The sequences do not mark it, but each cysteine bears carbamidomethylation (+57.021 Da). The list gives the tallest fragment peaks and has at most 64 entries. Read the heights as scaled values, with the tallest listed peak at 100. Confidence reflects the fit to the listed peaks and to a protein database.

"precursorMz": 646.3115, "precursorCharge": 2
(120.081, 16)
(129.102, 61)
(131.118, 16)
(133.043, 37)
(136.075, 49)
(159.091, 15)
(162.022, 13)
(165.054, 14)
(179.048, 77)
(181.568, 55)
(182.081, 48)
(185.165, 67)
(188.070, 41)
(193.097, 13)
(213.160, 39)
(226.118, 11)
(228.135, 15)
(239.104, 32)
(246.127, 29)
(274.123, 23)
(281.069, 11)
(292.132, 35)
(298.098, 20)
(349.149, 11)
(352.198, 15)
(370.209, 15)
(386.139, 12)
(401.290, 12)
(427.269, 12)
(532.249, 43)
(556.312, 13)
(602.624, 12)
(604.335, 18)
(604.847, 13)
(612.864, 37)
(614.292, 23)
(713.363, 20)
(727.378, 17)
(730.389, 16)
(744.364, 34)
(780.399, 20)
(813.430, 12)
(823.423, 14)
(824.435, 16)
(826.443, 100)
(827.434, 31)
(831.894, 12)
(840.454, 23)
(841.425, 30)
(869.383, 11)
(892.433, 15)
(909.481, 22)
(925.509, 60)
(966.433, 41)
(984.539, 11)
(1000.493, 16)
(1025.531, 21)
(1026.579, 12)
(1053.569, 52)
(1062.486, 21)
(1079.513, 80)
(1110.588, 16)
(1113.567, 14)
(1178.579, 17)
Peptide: GAGKIENGLCIC, 0.90
Mods: only the fixed ones | Elemental formula: C52H90N16O18S2 | Backbone bonds with an ion: 6 of 11 | Source protein: Citron Rho-interacting kinase (CIT, O14578) | Residues: 1692-1703 | Protein's organism: Homo sapiens | Neutral mass: 1290.608 Da | Residues whose order the peaks leave open: G1-I5, N7-G8
Peak labels:
179.048 → y1
133.043 → immonium C(cam)
292.132 → y2
274.123 → y2-H2O
840.454 → b9
727.378 → b8
1000.493 → b10
1113.567 → b11
823.423 → b9-NH3
556.312 → b6
427.269 → b5

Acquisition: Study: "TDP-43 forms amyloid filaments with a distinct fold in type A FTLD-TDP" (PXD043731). Taxonomy: Homo sapiens. Protein cleavage by chymotrypsin. The instrument was Orbitrap Eclipse, and the fragmentation method was HCD.